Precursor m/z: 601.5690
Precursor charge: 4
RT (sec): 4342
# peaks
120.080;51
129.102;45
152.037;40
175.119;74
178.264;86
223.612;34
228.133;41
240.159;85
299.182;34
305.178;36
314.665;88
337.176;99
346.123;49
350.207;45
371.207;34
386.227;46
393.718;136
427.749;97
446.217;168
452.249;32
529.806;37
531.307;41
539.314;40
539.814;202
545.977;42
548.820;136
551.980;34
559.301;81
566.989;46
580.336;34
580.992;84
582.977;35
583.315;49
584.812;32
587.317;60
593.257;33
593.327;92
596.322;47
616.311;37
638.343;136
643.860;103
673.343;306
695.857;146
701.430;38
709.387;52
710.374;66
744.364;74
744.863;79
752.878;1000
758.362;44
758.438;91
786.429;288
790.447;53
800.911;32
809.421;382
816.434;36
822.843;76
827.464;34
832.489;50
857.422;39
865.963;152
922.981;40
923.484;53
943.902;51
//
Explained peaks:
175.119 → y1
790.447 → y6
638.343 → y10++
695.857 → y11++
752.878 → y12++
809.421 → y13++
865.963 → y14++
922.981 → y15++
299.182 → b3
446.217 → b4
223.612 → b4++
559.301 → b5
673.343 → b6
337.176 → b6++
786.429 → b7
393.718 → b7++
744.364 → y12-NH3++
800.911 → y13-NH3++
531.307 → a5
758.438 → a7
228.133 → LN internal
744.863 → y12-NH3++ iso1
923.484 → y15++ iso1
Shortlist:
1. RAAM(ox)LNLINDNNTRPYILER, probability 99%
Modifications: oxidation on M4
Calculated monoisotopic mass: 2402.2489 Da
Mass error: -0.8 ppm
Bond coverage: 10 of 19
Protein: Condensin complex subunit 3 (YCG1, Q06680)
Protein positions: 224-243
Protein's organism: Saccharomyces cerevisiae

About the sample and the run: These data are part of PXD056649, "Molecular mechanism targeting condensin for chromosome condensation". The origin of the sample is Saccharomyces cerevisiae. Sample conditions: material: recombinant Sgo1 (350-590) with Ycg1 (6-932, delta 499-555)-Brn1 (384-529); treatment: BS3 crosslinking; extract: gel band, trypsin digest. Proteins were subjected to digestion with trypsin. The peptides were measured on Orbitrap Fusion Lumos.